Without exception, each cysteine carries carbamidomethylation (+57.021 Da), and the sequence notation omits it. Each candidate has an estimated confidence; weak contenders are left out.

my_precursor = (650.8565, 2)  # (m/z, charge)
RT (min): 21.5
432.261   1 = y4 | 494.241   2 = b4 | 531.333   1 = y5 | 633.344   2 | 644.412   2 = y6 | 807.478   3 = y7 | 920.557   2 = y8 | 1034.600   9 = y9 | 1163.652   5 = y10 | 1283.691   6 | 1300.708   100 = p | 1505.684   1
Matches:
1. HENLYLVAVSR (prob. 0.99)
PTMs: none; Precursor error: +3.8 ppm; Intensity explained: 94%; Bond coverage: 7 of 10; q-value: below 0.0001; Neutral mass: 1299.698 Da; Residues whose order the peaks leave open: A8-R11

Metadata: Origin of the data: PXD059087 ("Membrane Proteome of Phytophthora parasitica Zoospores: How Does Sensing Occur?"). Sample species: Phytophthora nicotianae. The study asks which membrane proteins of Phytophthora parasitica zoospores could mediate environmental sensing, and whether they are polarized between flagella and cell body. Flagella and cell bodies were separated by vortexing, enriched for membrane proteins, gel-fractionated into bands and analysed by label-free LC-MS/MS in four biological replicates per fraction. Sample details: material: zoospore flagella membrane fraction; time: zoospore stage; medium: V8 liquid medium, then 2% water agar for 7 days, zoospores released in water; extract: membrane-enriched (Mem-PER), SDS-PAGE gel band in-gel tryptic digest. Proteins were proteolysed with trypsin. Which instrument? timsTOF Pro.